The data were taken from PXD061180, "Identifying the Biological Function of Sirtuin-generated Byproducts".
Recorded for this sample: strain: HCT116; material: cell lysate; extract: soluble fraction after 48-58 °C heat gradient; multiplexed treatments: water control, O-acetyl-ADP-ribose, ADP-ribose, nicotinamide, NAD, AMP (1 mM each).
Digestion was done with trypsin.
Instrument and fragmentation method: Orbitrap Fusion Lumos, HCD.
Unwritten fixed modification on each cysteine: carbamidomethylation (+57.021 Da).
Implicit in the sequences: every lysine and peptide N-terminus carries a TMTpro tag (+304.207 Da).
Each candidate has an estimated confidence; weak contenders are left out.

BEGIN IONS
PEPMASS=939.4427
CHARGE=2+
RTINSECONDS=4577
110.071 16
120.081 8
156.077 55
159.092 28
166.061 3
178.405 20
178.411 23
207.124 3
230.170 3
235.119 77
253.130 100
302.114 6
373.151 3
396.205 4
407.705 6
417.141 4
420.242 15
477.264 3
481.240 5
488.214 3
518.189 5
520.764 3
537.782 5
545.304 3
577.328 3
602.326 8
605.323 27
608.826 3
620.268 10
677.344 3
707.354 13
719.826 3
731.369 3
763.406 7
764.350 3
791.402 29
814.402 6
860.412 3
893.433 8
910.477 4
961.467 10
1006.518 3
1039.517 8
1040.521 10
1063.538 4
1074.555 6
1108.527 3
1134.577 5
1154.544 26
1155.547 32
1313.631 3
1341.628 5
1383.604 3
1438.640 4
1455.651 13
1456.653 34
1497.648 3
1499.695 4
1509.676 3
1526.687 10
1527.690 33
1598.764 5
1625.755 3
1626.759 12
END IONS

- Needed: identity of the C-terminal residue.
  Histidine, i.e. H.

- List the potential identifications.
  - DGQWFTDWDAVPH, confident, 99%

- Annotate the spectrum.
  y1 (156.077) | y2 (253.130) | b1 (420.242) | b2 (477.264) | b3 (605.323) | b4 (791.402) | b6 (1039.517) | b7 (1154.544) | b9 (1455.651) | b10 (1526.687) | b11 (1625.755) | y2-H2O (235.119) | y11-H2O (1383.604) | a3 (577.328) | a4 (763.406) | internal DW (302.114) | internal WDA (373.151) | internal DWD (417.141) | internal TDWD (518.189) | immonium H (110.071) | immonium F (120.081) | immonium W (159.092) | b6 13C (1040.521) | b7 13C (1155.547)

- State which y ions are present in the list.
  y1 and y2.